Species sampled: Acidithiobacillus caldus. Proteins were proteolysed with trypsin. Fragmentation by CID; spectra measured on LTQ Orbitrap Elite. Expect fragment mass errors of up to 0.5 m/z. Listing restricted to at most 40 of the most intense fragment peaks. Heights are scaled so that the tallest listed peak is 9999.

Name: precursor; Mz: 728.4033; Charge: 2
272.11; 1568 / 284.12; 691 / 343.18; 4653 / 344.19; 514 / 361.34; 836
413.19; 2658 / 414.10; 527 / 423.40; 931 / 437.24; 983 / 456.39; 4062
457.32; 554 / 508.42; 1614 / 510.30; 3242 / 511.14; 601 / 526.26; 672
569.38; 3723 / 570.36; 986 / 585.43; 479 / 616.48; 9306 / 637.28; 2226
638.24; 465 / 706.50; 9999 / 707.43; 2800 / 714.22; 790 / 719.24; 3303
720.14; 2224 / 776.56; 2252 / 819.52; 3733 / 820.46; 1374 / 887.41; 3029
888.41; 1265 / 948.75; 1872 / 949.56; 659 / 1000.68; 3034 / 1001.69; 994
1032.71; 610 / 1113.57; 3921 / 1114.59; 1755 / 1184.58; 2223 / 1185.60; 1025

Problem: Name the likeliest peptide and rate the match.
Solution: (-17.03)-QLPDAEIHLLAPR [near certain, 99%]

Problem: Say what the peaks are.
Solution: 272.11 is y2, 343.18 is y3, 437.24 is b4, 456.39 is y4, 457.32 is y4 iso1, 508.42 is b5, 510.30 is y9 2+, 569.38 is y5, 570.36 is y5 iso1, 616.48 is y11 2+, 637.28 is b6, 638.24 is b6 iso1, 706.50 is y6, 707.43 is y6 iso1, 719.24 is precursor-H2O 2+, 819.52 is y7, 820.46 is y7 iso1, 887.41 is b8, 888.41 is b8 iso1, 948.75 is y8, 949.56 is y8 iso1, 1000.68 is b9, 1001.69 is b9 iso1, 1113.57 is b10, 1114.59 is b10 iso1, 1184.58 is b11, 1185.60 is b11 iso1

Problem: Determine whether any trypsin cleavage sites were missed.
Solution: No site was missed.

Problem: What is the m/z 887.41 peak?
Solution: m/z 887.41 is b8: the first 8 residues (QLPDAEIH), charge 1+.

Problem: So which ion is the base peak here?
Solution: For m/z 706.50, the assignment is y6: the last 6 residues (HLLAPR), charge 1+.

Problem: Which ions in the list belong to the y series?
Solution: y2, y3, y4, y5, y6, y7, y8, y9 and y11.